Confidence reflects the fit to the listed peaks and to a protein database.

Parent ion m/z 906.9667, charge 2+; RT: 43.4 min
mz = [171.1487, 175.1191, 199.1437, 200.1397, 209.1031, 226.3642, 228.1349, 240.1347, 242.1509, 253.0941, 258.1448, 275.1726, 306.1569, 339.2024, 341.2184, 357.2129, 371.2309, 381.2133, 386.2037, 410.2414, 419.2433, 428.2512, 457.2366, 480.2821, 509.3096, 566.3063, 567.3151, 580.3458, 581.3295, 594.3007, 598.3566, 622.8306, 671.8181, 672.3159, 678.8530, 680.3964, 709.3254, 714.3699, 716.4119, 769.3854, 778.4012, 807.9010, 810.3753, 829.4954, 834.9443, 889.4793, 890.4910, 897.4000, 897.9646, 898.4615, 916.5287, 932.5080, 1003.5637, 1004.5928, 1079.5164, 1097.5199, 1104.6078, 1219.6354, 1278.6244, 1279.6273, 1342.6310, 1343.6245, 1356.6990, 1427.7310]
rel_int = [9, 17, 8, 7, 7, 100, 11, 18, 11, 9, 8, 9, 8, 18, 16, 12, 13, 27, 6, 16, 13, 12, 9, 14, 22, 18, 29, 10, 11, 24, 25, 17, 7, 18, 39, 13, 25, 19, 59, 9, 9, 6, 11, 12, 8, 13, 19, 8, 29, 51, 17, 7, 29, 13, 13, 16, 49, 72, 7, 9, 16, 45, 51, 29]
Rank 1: GSLQAHDTSSLPTVIMR, probability 99%
Modifications: none | Chemical formula: C76H129N23O26S | Calculated monoisotopic mass: 1811.9200 Da | Precursor error: -0.6 ppm | Protein match: A-kinase anchor protein 13 (AKAP13, Q12802) | Precursor neutral mass: 1811.919 Da
Assigned peaks:
  1219.64 y11
  716.41 y6
  898.46 precursor-NH3^2
  1356.70 y12
  1104.61 y10
  678.85 y12^2
  897.96 precursor-H2O^2
  1003.56 y9
  1427.73 y13
  709.33 b7
  594.30 b6
  714.37 y13^2
  566.31 a6
  240.13 b3-H2O
  175.12 y1
  916.53 y8
  1097.52 b11
  1079.52 b11-H2O
  419.24 y3
  829.50 y7
  810.38 b8
  242.15 internal LQ
  778.40 y14^2
  457.24 b5
  253.09 internal HD
  769.39 y14-H2O^2
  306.16 y2
  897.40 b9
  834.94 y15^2
  258.14 b3
  209.10 internal AH
  386.20 b4

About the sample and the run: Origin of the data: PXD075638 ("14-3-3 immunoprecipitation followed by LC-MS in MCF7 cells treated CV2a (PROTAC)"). The sample material stems from Homo sapiens. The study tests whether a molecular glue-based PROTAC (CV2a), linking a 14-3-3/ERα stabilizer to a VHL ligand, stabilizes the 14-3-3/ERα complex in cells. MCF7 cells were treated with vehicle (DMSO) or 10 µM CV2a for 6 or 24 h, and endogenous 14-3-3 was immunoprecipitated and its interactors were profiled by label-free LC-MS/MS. Proteolysis: trypsin. For these measurements the instrument was Orbitrap Exploris 480 and fragmentation was done by HCD.